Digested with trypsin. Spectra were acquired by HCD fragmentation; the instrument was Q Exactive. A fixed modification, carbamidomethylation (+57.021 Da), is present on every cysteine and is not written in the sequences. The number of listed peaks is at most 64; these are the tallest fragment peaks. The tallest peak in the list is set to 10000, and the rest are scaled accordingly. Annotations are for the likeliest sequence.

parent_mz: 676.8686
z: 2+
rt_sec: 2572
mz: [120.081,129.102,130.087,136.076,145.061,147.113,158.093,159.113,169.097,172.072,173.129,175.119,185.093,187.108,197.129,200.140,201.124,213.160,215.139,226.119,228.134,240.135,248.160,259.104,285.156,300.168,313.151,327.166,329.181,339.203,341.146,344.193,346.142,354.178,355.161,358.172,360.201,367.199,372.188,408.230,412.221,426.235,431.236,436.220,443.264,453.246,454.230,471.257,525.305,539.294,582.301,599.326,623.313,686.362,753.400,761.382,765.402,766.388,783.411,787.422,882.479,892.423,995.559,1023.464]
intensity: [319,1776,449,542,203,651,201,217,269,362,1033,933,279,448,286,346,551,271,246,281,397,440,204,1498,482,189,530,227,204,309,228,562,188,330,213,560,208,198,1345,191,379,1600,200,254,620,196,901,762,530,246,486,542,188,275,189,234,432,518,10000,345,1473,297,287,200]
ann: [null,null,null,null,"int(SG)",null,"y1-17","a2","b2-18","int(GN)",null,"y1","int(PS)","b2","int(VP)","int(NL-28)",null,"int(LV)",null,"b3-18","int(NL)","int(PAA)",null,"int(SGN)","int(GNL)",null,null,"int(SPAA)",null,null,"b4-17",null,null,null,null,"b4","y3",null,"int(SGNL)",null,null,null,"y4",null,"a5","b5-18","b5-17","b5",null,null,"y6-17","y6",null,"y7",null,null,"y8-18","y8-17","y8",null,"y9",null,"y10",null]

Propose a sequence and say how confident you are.
- VSGNLVPSPAAGQR	high

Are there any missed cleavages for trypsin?
Missed sites: 0.

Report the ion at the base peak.
For m/z 783.411, the assignment is y8: the last 8 residues (PSPAAGQR), charge 1+.